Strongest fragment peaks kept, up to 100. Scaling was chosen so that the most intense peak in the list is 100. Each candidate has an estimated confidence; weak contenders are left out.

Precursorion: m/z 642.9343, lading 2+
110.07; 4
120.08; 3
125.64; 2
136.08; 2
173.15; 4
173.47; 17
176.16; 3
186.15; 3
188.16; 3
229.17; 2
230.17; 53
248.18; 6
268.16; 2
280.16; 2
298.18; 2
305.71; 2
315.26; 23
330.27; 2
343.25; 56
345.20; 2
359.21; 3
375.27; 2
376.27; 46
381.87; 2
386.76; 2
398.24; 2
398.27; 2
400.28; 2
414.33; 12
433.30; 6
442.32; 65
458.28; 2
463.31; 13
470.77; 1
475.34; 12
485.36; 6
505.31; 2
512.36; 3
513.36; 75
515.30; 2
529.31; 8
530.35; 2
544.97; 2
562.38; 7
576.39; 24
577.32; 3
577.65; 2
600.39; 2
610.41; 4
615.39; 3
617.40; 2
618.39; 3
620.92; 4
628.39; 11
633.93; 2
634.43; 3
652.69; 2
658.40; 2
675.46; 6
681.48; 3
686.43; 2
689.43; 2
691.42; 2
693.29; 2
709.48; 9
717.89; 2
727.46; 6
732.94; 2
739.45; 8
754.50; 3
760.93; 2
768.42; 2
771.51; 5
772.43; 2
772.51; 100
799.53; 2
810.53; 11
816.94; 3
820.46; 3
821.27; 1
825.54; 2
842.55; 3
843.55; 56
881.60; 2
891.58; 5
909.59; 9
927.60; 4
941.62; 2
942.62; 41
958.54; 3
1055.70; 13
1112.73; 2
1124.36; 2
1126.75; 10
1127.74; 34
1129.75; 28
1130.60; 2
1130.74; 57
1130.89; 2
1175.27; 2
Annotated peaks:
772.51  y5+
513.36  b3+
442.32  b2+
343.25  b1+
843.55  y6+
230.17  whole tag
376.27  y1+
942.62  y7+
576.39  y3+
315.26  a1+
414.33  a2+
475.34  y2+
810.53  b6+
909.59  b7+
709.48  b5+
485.36  a3+
675.46  y4+
891.58  b7-H2O+
610.41  b4+
681.48  a5+
634.43  prec-H2O++ 13C
754.50  y5-H2O+
298.18  internal PVT
633.93  prec-H2O++
386.76  y5++
825.54  y6-H2O+
280.16  internal PVT-H2O
268.16  internal VAP
881.60  a7+
Ranked matches:
1. [+229.1629]-LVAPVTVK[+229.1629] (prob. 99%)
Chemical formula: C55[13C]8H111N11[15N]2O14
Intensity explained: 64%
Protein match: Peroxisomal adenine nucleotide transporter 1 (CTHT_0027420, G0S748)
Residues: 326-333
Species: Chaetomium thermophilum
Residues whose order the peaks leave open: none

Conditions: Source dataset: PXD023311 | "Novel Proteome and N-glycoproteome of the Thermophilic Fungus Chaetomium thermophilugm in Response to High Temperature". organism=Thermochaetoides thermophila. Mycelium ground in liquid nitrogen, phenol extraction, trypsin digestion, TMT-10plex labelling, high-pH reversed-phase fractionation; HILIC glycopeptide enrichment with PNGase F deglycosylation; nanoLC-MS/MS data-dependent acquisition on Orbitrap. Sample conditions: strain: CGMCC 3.17990; material: mycelium; medium: CCM medium; time: 3 days growth; temperature: 30, 50 and 55 °C mixed in one TMT set; fraction: 10. The proteins had been digested by trypsin. The fragmentation method was HCD, and the measurements were made on Q Exactive Plus.